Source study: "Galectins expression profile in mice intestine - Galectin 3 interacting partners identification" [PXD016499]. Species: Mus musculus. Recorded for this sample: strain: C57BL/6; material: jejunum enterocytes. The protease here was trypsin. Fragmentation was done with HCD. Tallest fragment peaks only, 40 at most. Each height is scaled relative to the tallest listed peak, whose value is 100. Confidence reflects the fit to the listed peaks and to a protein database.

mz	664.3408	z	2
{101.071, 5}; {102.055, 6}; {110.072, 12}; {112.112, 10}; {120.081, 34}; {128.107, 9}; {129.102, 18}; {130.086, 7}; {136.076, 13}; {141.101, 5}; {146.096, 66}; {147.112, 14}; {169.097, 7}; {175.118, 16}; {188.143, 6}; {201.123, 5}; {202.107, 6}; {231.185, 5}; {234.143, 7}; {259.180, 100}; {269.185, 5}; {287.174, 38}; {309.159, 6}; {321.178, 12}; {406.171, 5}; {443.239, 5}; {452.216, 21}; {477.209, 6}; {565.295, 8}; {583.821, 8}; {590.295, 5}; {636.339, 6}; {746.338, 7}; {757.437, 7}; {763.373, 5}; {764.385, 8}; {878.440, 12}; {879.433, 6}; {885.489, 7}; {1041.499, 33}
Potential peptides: {"[Delta:H(2)C(2)]-IFYNQAIMSSK": 0.80}
Measured neutral mass: 1326.667 Da
What each peak is: imm. Q = 101.07, a(1) = 112.11, imm. F = 120.08, y(1)-H2O = 129.10, y(1)-NH3 = 130.09, imm. Y = 136.08, y(1) = 147.11, y(2) = 234.14, a(2) = 259.18, b(2) = 287.17, y(3) = 321.18, internal YNQ = 406.17, y(4) = 452.22, internal YNQA = 477.21, y(5) = 565.30, y(6) = 636.34, b(6)-NH3 = 746.34, b(6) = 763.37, y(7) = 764.39, y(8) = 878.44, y(9) = 1041.50